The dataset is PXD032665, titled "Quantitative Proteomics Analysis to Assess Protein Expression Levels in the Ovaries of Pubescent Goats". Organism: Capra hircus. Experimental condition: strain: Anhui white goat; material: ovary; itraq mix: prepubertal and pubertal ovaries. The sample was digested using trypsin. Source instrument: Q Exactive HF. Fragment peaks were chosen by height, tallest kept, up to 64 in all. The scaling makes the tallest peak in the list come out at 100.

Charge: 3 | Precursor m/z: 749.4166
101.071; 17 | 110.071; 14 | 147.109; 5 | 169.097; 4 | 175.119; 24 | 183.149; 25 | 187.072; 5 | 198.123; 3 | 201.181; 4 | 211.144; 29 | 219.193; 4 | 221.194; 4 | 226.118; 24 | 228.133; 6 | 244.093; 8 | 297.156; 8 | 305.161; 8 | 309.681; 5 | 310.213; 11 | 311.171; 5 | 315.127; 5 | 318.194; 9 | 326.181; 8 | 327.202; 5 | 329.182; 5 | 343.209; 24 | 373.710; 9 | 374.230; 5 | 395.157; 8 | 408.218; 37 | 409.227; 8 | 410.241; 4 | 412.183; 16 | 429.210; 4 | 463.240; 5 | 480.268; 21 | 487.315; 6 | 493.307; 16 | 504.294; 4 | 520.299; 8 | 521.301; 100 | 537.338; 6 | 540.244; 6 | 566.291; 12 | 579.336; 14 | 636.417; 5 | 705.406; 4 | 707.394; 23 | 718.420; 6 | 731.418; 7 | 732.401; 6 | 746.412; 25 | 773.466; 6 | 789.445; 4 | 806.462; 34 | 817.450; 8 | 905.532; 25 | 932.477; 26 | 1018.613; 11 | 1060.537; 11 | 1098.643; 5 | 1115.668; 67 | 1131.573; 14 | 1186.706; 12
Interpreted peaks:
| m/z | ion |
|---|---|
| 521.301 | b2 |
| 1115.668 | y10 |
| 408.218 | b1 |
| 806.462 | y7 |
| 211.144 | int(LP) |
| 932.477 | b6 |
| 905.532 | y8 |
| 746.412 | b4 |
| 183.149 | int(LP-CO) |
| 343.209 | y3 |
| 175.119 | y1 |
| 226.118 | int(PQ) |
| 707.394 | y6 |
| 480.268 | y4 |
| 101.071 | Imm-Q |
| 493.307 | a2 |
| 412.183 | int(PQAD) |
| 579.336 | y5 |
| 110.071 | Imm-H |
| 1131.573 | b8 |
| 1186.706 | y11 |
| 310.213 | int(PLV) |
| 1018.613 | y9 |
| 1060.537 | b7 |
| 244.093 | int(DQ) |
| 817.450 | b5 |
| 326.181 | y3-NH3 |
| 297.156 | int(PQA) |
| 540.244 | int(PQADQ) |
| 228.133 | int(VQ) |
| 718.420 | a4 |
| 537.338 | int(PLVVQ) |
| 315.127 | int(QAD) |
| 327.202 | int(VVQ) |
| 463.240 | y4-NH3 |
| 1098.643 | y10-NH3 |
| 187.072 | int(AD) |
| 410.241 | int(LPQA) |
| 169.097 | int(AP) |
| 198.123 | int(PQ-CO) |
Ranking:
  [iTRAQ8plex]-CLPQADQAPLVVQVHPAR - very high
PTMs: an iTRAQ 8-plex tag on the N-terminus | Theoretical neutral mass: 2245.2308 Da | Mass error: -1.3 ppm | Precursor neutral mass: 2245.228 Da | Order taken from the database: P3-Q4, P16-A17